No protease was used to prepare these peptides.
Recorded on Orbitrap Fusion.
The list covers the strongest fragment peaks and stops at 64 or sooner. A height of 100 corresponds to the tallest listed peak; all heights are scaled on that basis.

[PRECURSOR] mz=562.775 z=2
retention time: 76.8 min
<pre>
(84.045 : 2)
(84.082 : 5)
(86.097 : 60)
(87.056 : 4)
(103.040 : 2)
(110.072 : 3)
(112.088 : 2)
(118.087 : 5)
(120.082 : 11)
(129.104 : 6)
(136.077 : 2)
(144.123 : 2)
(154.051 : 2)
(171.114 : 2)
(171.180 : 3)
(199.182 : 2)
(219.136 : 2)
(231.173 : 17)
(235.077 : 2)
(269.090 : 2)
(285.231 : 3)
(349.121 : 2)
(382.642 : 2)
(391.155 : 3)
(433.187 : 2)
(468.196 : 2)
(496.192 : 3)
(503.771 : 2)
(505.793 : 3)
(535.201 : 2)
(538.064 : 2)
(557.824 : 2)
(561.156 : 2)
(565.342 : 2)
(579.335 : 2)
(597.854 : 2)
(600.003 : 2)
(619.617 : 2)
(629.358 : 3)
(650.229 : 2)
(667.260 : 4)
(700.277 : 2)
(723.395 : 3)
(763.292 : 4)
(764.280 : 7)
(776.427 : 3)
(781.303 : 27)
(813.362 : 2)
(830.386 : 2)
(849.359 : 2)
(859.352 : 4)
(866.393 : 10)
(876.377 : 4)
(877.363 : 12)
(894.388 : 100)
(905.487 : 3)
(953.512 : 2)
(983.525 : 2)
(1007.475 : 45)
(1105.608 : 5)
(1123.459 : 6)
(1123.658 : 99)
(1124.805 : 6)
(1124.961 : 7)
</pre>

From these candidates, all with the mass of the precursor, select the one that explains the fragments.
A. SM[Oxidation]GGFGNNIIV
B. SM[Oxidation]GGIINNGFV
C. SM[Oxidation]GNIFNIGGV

The answer is SM[Oxidation]GGFGNNIIV, option A.

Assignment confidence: near certain, 99%
Identified fragments:
86.097 imm(L/I)
87.056 imm(N)
118.087 y1
120.082 imm(F)
231.173 y2
235.077 b2
349.121 b4
433.187 internal-FGNN
468.196 a5
496.192 b5
535.201 b6-H2O
629.358 y6
650.229 b7-NH3
667.260 b7
763.292 b8-H2O
764.280 b8-NH3
776.427 y7
781.303 b8
830.386 b9-CH4SO
866.393 a9
876.377 b9-H2O
877.363 b9-NH3
894.388 b9
1007.475 b10